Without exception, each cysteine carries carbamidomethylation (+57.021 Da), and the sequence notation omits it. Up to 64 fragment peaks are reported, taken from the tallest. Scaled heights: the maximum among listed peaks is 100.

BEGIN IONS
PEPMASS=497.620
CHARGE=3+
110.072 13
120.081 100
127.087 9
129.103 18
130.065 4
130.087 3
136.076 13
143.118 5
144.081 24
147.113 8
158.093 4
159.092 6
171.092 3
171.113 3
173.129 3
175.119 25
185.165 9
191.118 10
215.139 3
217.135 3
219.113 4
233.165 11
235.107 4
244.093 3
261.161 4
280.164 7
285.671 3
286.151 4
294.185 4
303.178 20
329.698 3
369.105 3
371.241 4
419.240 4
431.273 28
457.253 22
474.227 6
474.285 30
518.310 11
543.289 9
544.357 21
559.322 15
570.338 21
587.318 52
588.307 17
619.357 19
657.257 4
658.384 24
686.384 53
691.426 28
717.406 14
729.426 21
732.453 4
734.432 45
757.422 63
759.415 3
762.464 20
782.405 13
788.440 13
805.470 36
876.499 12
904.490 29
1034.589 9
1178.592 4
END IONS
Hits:
1. SRETLVAFLK[+43.0058]QR [90%]
Modified residues: carbamylation on K10
Molecular formula: C65H111N21O19
Monoisotopic mass: 1489.8365 Da
Explained intensity: 61%
Backbone bonds with an ion: 7 of 11
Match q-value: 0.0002
Protein: FkbM family methyltransferase (HWQ14_13505, A0A7H8UFA6)
Protein positions: 149-160
Precursor neutral mass: 1489.838 Da
Order not fixed by the main ion series: S1-T4, L9-K10
Peak annotations:
| m/z | ion |
|---|---|
| 120.081 | imm F |
| 143.118 | int VA-CO |
| 158.093 | y1-NH3 |
| 171.113 | int VA |
| 175.119 | y1 |
| 191.118 | int AF-CO |
| 215.139 | int TL |
| 219.113 | int AF |
| 233.165 | int FL-CO |
| 261.161 | int FL |
| 285.671 | y4-NH3++ |
| 286.151 | y2-NH3 |
| 294.185 | y4++ |
| 303.178 | y2 |
| 457.253 | y3-NH3 |
| 474.227 | b4 |
| 559.322 | a5 |
| 570.338 | y4-NH3 |
| 587.318 | b5 |
| 686.384 | b6 |
| 717.406 | y5-NH3 |
| 729.426 | a7 |
| 734.432 | y5 |
| 757.422 | b7 |
| 788.440 | y6-NH3 |
| 805.470 | y6 |
| 876.499 | a8 |
| 904.490 | b8 |

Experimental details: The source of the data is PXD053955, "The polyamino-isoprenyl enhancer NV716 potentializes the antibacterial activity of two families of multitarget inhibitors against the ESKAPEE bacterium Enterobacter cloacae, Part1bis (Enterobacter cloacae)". This sample is of Enterobacter cloacae origin. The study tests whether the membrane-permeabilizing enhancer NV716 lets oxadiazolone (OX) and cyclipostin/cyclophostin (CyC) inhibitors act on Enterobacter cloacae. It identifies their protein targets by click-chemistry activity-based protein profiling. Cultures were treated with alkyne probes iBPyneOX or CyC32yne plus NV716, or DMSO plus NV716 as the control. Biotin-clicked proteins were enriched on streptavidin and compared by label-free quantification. The digest was prepared with trypsin. Instrument = Q Exactive Plus. Fragments with a clear isotope pattern were recalculated as singly charged ions.